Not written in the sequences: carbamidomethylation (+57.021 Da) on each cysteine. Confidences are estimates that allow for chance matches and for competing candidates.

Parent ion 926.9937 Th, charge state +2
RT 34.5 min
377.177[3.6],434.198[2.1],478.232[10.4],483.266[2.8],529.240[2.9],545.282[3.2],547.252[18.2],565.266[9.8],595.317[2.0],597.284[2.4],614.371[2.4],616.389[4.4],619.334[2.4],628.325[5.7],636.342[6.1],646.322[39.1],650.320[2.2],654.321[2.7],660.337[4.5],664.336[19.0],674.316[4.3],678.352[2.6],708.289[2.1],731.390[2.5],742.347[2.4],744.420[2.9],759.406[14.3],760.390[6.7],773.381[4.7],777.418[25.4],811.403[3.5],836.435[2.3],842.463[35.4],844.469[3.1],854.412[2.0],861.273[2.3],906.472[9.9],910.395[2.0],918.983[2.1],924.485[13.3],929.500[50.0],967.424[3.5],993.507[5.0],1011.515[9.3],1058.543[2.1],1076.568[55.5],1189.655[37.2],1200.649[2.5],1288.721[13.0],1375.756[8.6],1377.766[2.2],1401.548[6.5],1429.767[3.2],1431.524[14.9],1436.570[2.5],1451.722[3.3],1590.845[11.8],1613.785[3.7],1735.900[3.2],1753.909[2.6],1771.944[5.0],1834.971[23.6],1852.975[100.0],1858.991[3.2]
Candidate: VYNTSVIFSPEGEILGK (99%)
Modified residues: none
Molecular formula: C85H133N19O27
Error: +5.9 ppm
Share of listed intensity explained: 76%
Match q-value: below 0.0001
Order not fixed by the main ion series: N3-T4, P10-K17
Peak labels: 478.232 is b4, 547.252 is b5-H2O, 565.266 is b5, 636.342 is y12-NH3++, 646.322 is b6-H2O, 664.336 is b6, 759.406 is b7-H2O, 760.390 is b7-NH3, 777.418 is b7, 842.463 is y8, 906.472 is b8-H2O, 924.485 is b8, 929.500 is y9, 993.507 is b9-H2O, 1011.515 is b9, 1058.543 is y10-H2O, 1076.568 is y10, 1189.655 is y11, 1288.721 is y12, 1375.756 is y13, 1590.845 is y15, 1735.900 is y16-H2O, 1753.909 is y16, 1852.975 is p

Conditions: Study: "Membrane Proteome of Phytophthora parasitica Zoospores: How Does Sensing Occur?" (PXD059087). The sample material stems from Phytophthora nicotianae. Conditions of this sample: material: zoospore flagella membrane fraction; time: zoospore stage; medium: V8 liquid medium, then 2% water agar for 7 days, zoospores released in water; extract: membrane-enriched (Mem-PER), SDS-PAGE gel band in-gel tryptic digest. Protease used: trypsin. Source instrument: timsTOF Pro.